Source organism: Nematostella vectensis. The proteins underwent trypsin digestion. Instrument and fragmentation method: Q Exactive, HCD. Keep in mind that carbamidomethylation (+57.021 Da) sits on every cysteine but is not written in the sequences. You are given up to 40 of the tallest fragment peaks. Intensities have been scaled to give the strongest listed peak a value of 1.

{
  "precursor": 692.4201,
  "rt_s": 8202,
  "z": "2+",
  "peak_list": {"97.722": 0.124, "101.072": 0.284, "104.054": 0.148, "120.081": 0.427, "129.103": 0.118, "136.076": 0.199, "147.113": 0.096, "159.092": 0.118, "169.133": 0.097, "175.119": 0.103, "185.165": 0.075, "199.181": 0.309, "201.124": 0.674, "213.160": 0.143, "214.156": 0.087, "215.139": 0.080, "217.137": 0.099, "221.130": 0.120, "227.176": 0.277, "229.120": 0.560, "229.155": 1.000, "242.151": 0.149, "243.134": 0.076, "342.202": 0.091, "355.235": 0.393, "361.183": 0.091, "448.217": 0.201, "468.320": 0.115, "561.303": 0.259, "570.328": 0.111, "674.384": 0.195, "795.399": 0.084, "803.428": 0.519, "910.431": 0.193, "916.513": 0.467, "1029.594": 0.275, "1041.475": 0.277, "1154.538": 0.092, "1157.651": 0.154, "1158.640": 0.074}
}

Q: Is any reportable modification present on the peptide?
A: The answer is no.

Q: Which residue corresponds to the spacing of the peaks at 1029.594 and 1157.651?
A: The interval measures 128.057 and matches glutamine (Q), residue mass 128.059.

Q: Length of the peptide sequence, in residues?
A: Number of residues: 12.

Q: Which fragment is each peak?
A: [(175.119, "y_1"), (361.183, "y_3"), (448.217, "y_4"), (561.303, "y_5"), (674.384, "y_6"), (803.428, "y_7"), (916.513, "y_8"), (1029.594, "y_9"), (1157.651, "y_10"), (227.176, "b_2"), (355.235, "b_3"), (468.320, "b_4"), (570.328, "y_10-H2O++"), (199.181, "a_2"), (101.072, "Imm-Q")]

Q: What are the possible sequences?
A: LLQLLEIISGER
Chance of being right: 99%